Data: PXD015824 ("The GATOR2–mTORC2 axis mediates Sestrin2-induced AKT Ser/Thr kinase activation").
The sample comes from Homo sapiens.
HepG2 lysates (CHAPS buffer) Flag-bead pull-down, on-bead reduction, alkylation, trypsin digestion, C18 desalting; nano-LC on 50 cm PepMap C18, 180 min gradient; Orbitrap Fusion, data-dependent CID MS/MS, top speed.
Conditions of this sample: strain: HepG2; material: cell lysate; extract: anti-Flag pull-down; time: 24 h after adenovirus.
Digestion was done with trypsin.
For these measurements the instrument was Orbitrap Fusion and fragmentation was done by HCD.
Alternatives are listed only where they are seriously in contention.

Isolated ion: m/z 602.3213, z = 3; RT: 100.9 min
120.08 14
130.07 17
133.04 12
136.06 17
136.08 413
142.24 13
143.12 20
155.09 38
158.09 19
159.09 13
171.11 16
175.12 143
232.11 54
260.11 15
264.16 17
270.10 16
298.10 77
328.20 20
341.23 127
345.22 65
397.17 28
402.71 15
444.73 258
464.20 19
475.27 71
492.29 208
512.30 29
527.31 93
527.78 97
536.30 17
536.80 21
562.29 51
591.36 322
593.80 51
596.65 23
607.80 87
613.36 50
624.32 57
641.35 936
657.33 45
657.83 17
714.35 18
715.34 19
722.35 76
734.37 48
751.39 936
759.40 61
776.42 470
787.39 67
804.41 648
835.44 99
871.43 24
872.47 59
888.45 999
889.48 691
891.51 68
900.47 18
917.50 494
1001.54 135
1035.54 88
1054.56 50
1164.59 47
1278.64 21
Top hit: RAIWNYIHC(cam)VFGIR
How sure: very high
Calculated mass: 1803.9355 Da
Explained intensity: 84%
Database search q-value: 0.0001
Protein: Sestrin-2 (SESN2, P58004)
Protein positions: 391-404
Neutral mass: 1803.942 Da
Annotation:
ion	m/z
Imm-F	120.08
Imm-C(cam)	133.04
Imm-Y	136.08
int(GI-28)	143.12
y1-17	158.09
Imm-W	159.09
int(GI)	171.11
y1	175.12
int(C(cam)V-28)	232.11
int(C(cam)V)	260.11
b4^2	264.16
int(HC(cam)-28)	270.10
int(HC(cam))	298.10
y3-17	328.20
b3	341.23
y3	345.22
int(HC(cam)V)	397.17
b6^2	402.71
y7^2	444.73
int(C(cam)VFG)	464.20
y4-17	475.27
y4	492.29
b4	527.31
b8^2	527.78
y5	591.36
precursor-17^3	596.65
b9^2	607.80
a5	613.36
b5-17	624.32
b5	641.35
b10^2	657.33
b11-17^2	722.35
y6	751.39
a6	776.42
b6-17	787.39
b6	804.41
y7-17	871.43
y7	888.45
b7-17	900.47
b7	917.50
y8	1001.54
b8	1054.56
y9	1164.59
y10	1278.64